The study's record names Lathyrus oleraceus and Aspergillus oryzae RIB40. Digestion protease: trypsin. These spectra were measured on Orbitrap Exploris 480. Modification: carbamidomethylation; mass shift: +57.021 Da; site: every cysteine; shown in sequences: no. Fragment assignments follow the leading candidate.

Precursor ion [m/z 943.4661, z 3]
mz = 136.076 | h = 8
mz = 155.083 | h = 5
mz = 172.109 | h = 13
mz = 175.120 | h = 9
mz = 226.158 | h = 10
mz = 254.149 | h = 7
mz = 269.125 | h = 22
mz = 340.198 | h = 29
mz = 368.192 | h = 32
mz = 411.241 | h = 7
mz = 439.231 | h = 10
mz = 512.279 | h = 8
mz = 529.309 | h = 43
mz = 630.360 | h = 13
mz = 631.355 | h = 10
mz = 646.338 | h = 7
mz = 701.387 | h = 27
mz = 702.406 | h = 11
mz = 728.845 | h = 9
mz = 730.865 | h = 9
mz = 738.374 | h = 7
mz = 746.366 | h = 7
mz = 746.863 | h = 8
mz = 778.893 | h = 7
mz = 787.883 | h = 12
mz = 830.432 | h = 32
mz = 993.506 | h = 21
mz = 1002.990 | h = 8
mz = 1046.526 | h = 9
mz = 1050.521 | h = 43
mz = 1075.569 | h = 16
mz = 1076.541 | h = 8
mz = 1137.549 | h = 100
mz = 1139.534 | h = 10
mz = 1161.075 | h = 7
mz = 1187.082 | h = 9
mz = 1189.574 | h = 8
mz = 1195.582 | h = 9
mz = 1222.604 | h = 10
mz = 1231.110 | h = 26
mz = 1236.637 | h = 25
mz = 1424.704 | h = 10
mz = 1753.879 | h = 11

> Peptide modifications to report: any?
No reportable modification.

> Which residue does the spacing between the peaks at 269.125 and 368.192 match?
The spacing of 99.067 matches valine (V), whose residue mass is 99.068.

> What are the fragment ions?
175.120 = y1 +R, 529.309 = y5, 630.360 = y6 +T, 701.387 = y7 +A, 830.432 = y8 +E, 993.506 = y9 +Y, 1050.521 = y10 +G, 1137.549 = y11 +S, 1236.637 = y12 +V, 1424.704 = y14 +ST, 1195.582 = y23++, 1231.110 = y24++ +A, 269.125 = b4, 368.192 = b5 +V, 439.231 = b6 +A, 738.374 = b9 +ADL, 1075.569 = b12 +SHI, 1189.574 = b13 +N, 746.366 = b16++ +TNS, 512.279 = y5-NH3, 1187.082 = y23-NH3++, 1222.604 = y24-NH3++, 787.883 = b17-H2O++, 340.198 = a5, 155.083 = GP internal, 254.149 = PGV internal, 136.076 = imm. Y, 746.863 = b16++ iso1

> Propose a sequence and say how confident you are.
GGPGVAADLSHINTNSTVSGYEATPSGLR
Probability: 0.99

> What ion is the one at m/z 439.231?
Ion: b6. m/z: 439.231. Corresponds to the first 6 residues (GGPGVA), charge 1+.

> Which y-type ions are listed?
y1, y5, y6, y7, y8, y9, y10, y11, y12, y14, y23 and y24.

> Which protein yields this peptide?
Malate dehydrogenase (AO090005000438, Q2USG3, Aspergillus oryzae), residues 59 to 87.

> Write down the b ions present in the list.
b4, b5, b6, b9, b12, b13 and b16.